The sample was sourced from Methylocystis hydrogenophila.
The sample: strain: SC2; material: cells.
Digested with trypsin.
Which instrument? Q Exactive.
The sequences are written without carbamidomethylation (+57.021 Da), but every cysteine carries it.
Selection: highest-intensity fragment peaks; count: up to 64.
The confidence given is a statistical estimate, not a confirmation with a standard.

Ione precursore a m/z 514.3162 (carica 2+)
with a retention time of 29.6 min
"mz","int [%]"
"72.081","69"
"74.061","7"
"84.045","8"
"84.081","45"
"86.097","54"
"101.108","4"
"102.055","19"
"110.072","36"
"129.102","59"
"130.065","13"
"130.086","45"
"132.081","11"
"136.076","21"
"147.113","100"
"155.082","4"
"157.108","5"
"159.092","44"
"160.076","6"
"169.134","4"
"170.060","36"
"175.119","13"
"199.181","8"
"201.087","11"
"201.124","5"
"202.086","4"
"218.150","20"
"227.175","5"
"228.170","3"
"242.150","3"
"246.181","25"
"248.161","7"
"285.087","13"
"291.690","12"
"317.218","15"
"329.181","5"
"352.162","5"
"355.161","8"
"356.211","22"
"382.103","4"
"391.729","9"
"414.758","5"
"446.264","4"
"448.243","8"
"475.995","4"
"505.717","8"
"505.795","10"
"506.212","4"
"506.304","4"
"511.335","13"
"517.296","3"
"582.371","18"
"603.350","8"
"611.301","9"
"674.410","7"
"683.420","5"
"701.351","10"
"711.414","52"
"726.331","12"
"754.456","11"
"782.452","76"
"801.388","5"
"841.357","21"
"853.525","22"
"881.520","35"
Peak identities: V immonium = 72.08, E-H2O immonium = 84.05, K-NH3 immonium = 84.08, L/I immonium = 86.10, K immonium = 101.11, E immonium = 102.06, y1-H2O = 129.10, y1-NH3 = 130.09, y1 = 147.11, internal AE = 201.09, y2-H2O = 228.17, internal VAA = 242.15, y2 = 246.18, b6 2+ = 291.69, y3 = 317.22, b7 2+ = 356.21, b8 2+ = 391.73, y4 = 446.26, b5 = 511.34, y5 = 517.30, b6 = 582.37, a7 = 683.42, b7 = 711.41, a8 = 754.46, b8 = 782.45, a9 = 853.53, b9 = 881.52
Candidate: RVAAIAEAVK, 99%
Formula: C45H82N14O13
Calculated monoisotopic mass: 1026.6186 Da
Cleavages seen: 5 of 9
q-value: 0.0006
From protein: DNA topoisomerase 1 (topA, A0ABX6ELX5)
Location: 61-70
Neutral mass: 1026.618 Da
Order taken from the database: R1-I5